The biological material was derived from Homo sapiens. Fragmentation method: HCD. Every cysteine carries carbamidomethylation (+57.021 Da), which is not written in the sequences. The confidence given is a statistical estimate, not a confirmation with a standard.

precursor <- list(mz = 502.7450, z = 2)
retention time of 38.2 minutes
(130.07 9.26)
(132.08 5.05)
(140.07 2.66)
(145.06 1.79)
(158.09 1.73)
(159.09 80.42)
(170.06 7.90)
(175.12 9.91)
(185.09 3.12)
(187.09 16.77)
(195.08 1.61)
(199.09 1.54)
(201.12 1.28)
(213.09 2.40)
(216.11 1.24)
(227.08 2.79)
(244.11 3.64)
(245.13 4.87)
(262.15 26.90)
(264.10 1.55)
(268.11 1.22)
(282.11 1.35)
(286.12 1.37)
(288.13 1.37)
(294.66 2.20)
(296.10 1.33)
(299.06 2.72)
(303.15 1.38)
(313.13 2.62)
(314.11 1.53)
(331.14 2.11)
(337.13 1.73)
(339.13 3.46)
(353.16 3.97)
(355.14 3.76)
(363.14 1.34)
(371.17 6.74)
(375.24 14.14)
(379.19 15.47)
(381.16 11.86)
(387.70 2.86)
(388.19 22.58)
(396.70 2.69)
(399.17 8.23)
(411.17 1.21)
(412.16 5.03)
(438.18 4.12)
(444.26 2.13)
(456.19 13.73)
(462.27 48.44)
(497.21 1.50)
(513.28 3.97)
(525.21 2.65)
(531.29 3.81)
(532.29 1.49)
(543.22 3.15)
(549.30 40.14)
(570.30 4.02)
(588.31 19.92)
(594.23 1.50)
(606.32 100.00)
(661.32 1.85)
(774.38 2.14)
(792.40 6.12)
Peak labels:
- 175.12: y1+
- 262.15: y2+
- 375.24: y3+
- 462.27: y4+
- 549.30: y5+
- 606.32: y6+
- 792.40: y7+
- 396.70: y7++
- 213.09: b2+
- 399.17: b3+
- 456.19: b4+
- 543.22: b5+
- 158.09: y1-NH3+
- 245.13: y2-NH3+
- 444.26: y4-H2O+
- 531.29: y5-H2O+
- 588.31: y6-H2O+
- 294.66: y6-H2O++
- 774.38: y7-H2O+
- 387.70: y7-H2O++
- 388.19: y7-NH3++
- 195.08: b2-H2O+
- 381.16: b3-H2O+
- 438.18: b4-H2O+
- 525.21: b5-H2O+
- 185.09: a2+
- 371.17: a3+
- 145.06: internal GS
- 201.12: internal SI
- 216.11: internal WG-CO
- 244.11: internal WG
- 288.13: internal TW
- 313.13: internal WGS-H2O
- 331.14: internal WGS
- 159.09: imm. W
Peptide candidates:
1. (pyro)-QTWGSSISR (high, 99%)
From protein: Fanconi anemia group M protein (FANCM, Q8IYD8) | Position in protein: 10-18 | Protein's organism: Homo sapiens | Observed mass: 1003.475 Da